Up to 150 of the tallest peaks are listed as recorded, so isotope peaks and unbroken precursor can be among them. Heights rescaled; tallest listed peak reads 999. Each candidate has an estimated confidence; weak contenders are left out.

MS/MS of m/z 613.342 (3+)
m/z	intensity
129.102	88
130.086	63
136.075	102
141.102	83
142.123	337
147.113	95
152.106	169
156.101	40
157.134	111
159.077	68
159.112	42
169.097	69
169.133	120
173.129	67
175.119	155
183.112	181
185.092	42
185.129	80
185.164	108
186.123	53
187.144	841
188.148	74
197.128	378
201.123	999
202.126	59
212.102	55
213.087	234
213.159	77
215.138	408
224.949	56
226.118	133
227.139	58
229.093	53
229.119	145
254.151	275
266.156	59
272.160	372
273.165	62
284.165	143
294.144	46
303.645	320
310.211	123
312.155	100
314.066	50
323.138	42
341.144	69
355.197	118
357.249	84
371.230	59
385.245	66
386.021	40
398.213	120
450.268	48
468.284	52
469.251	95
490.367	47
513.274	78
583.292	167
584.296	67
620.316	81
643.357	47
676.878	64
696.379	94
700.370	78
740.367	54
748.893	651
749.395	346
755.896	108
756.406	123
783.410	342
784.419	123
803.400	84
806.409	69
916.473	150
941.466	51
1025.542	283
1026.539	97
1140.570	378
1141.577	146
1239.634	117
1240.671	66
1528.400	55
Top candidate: LTLSALVDGK(cam)SINAGGHK
Assignment confidence: moderate
Labelled peaks: a2 187.144 | b2 215.138 | b2-H2O 197.128 | y11 1140.570 | internal LSA 272.160 | y8 783.410 | y10 1025.542 | internal LSA-H2O 254.151 | y6 583.292 | y11 M+1 1141.577 | y2 284.165 | b3-H2O 310.211 | y8 M+1 784.419 | y4 398.213 | y12 1239.634 | y15++ 755.896 | y10 M+1 1026.539 | y5 469.251 | y1 147.113 | y7 696.379 | y1-H2O 129.102 | y12++ 620.316 | y10++ 513.274 | a2 M+1 188.148 | y6 M+1 584.296 | internal LSAL 385.245 | y13++ 676.878 | y1-NH3 130.086 | internal LSA M+1 273.165 | internal SALV 371.230 | b5-H2O 468.284

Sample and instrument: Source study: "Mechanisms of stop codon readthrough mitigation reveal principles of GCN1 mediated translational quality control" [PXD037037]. Species in the dataset: Caenorhabditis elegans and Homo sapiens. The protease here was trypsin. These are HCD spectra acquired on Q Exactive HF.